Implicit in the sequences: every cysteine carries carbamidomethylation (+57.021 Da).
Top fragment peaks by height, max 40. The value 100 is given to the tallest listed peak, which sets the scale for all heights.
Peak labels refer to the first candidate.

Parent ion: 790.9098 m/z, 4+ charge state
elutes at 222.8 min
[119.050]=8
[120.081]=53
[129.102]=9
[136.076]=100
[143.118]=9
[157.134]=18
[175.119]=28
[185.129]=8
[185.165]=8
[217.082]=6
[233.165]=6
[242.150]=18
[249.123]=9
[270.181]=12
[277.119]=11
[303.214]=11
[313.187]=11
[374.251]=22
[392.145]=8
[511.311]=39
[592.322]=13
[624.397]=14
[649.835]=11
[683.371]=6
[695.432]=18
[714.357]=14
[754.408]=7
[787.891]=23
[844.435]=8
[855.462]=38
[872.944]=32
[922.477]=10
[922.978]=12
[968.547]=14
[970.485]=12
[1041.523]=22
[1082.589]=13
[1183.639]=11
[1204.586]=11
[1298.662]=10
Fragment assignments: 136.076 = immonium Y, 120.081 = immonium F, 511.311 = y4, 855.462 = y7, 872.944 = y15++, 175.119 = y1, 787.891 = y13++, 1041.523 = b11, 374.251 = y3, 157.134 = a2, 242.150 = b3, 695.432 = y6, 968.547 = y8, 624.397 = y5, 714.357 = y12++, 592.322 = y10++, 1082.589 = y9, 922.978 = y16++ M+1, 270.181 = LVG internal, 970.485 = b10, 313.187 = b4, 649.835 = y11++, 1183.639 = y10, 277.119 = FE internal, 303.214 = y2, 1204.586 = b12, 1298.662 = y11, 922.477 = y16++, 249.123 = FE-CO internal, 844.435 = y14++, 185.129 = b2, 392.145 = FED internal, 754.408 = b8, 683.371 = b7, 217.082 = SE internal
Best candidate: AIGALQEASEAYLVGLFEDTNLCAIHAKR
Estimated probability: 0.99
Chemical formula: C139H222N38O44S | Calculated monoisotopic mass: 3159.6023 Da | Matched intensity: 94%

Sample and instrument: Organism of origin: Homo sapiens. Sample details: material: peripheral blood mononuclear cells; treatment: inflammatory stimulation plus dexamethasone; extract: nuclear proteins; method: Q Exactive LC-MS/MS. The data were collected using HCD fragmentation.